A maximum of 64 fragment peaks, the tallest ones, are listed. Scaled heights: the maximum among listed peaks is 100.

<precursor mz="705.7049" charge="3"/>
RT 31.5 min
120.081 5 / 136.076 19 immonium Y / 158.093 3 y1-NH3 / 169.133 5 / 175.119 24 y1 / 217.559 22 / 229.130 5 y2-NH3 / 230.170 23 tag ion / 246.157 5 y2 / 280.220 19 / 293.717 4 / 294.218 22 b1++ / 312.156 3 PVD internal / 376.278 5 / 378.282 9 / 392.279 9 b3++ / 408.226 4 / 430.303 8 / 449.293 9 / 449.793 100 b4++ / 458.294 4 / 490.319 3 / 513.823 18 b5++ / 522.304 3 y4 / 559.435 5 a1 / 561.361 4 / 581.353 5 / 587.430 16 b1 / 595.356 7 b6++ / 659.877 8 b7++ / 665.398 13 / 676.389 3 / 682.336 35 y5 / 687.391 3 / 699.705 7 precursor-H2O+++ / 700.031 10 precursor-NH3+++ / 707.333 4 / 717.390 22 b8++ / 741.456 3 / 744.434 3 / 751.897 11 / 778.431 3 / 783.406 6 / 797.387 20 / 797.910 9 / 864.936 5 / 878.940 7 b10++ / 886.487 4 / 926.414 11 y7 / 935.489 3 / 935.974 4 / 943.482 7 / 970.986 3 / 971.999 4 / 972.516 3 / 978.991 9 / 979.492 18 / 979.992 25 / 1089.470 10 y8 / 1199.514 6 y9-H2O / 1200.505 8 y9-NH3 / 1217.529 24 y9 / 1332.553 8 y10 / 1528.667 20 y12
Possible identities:
- (tmt)-K(tmt)PVDQYEDC(cam)YLAR, high, 99%
PTMs: a TMT 6/10/11-plex tag on the N-terminus, a TMT 6/10/11-plex tag on K1 and carbamidomethylation on C9; Error: +2.7 ppm; Share of listed intensity explained: 62%; Bond coverage: 11 of 12; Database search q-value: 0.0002; Order not shown by the fragments: P2-V3

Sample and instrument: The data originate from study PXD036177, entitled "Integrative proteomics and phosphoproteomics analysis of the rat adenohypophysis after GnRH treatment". This one is from Rattus norvegicus. The sample: material: adenohypophysis; multiplexed conditions: negative control and GnRH (gonadorelin) treated. The digest was prepared with trypsin. Fragment spectra were generated by HCD and measured on Q Exactive HF.